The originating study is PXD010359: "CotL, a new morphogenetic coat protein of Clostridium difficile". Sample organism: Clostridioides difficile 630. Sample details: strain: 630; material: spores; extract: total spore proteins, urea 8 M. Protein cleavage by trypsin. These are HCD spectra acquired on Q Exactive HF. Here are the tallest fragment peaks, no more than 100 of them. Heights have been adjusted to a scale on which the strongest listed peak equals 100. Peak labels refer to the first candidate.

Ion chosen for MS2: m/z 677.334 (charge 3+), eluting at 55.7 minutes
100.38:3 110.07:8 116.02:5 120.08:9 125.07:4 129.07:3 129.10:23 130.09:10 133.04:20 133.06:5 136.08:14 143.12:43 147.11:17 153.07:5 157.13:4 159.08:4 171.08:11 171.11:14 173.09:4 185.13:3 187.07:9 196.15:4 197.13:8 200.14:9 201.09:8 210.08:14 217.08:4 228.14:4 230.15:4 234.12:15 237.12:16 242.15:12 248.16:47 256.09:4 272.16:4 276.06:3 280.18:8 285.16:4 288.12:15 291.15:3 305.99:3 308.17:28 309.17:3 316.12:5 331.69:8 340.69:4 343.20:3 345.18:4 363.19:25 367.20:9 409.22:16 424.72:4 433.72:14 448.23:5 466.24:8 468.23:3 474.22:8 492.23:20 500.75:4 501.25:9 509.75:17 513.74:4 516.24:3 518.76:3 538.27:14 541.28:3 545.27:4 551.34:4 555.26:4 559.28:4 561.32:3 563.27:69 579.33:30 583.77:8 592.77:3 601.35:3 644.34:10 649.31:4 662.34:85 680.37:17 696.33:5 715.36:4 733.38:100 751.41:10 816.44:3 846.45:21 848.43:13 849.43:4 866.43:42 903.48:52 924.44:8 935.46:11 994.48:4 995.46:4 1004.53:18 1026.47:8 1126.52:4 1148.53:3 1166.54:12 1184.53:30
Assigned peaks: 147.11 [y1+ +K] | 248.16 [y2+ +T] | 363.19 [y3+ +D] | 492.23 [y4+ +E] | 563.27 [y5+ +A] | 662.34 [y6+ +V] | 733.38 [y7+ +A] | 846.45 [y8+ +L] | 903.48 [y9+ +G] | 1004.53 [y10+ +T] | 171.11 [b1+ +[+57.0215]-I] | 308.17 [b2+ +H] | 409.22 [b3+ +T] | 466.24 [b4+ +G] | 579.33 [b5+ +L] | 680.37 [b6+ +T] | 340.69 [b6++] | 751.41 [b7+ +A] | 866.43 [b8+ +D] | 433.72 [b8++] | 1026.47 [b9+ +C[+57.0215]] | 513.74 [b9++] | 1184.53 [b11+ +TG] | 592.77 [b11++] | 649.31 [b12++ +L] | 129.10 [y1-H2O+] | 130.09 [y1-NH3+] | 230.15 [y2-H2O+] | 345.18 [y3-H2O+] | 173.09 [y3-H2O++] | 474.22 [y4-H2O+] | 715.36 [y7-H2O+] | 448.23 [b4-H2O+] | 561.32 [b5-H2O+] | 331.69 [b6-H2O++] | 367.20 [b7-H2O++] | 848.43 [b8-H2O+] | 424.72 [b8-H2O++] | 555.26 [b10-H2O++] | 1166.54 [b11-H2O+] | 583.77 [b11-H2O++] | 143.12 [a1+] | 280.18 [a2+] | 157.13 [int. LA-CO] | 159.08 [int. TG] | 185.13 [int. LA] | 187.07 [int. AD] | 201.09 [int. AE] | 217.08 [int. DT] | 242.15 [int. GLA] | 272.16 [int. TGL] | 276.06 [int. DC[+57.0215]] | 288.12 [int. TAD] | 316.12 [int. AED] | 343.20 [int. GLTA] | 110.07 [imm H] | 133.04 [imm C(cam)]
What it could be:
* [+57.0215]-IHTGLTADC[+57.0215]TGLAVAEDTK (likely, 75%)
* IH[+57.0215]TGLTADC[+57.0215]TGLAVAEDTK (unlikely, 15%)
Same sequence; the site is what is uncertain.
Organism: Clostridioides difficile
Precursor neutral mass: 2028.980 Da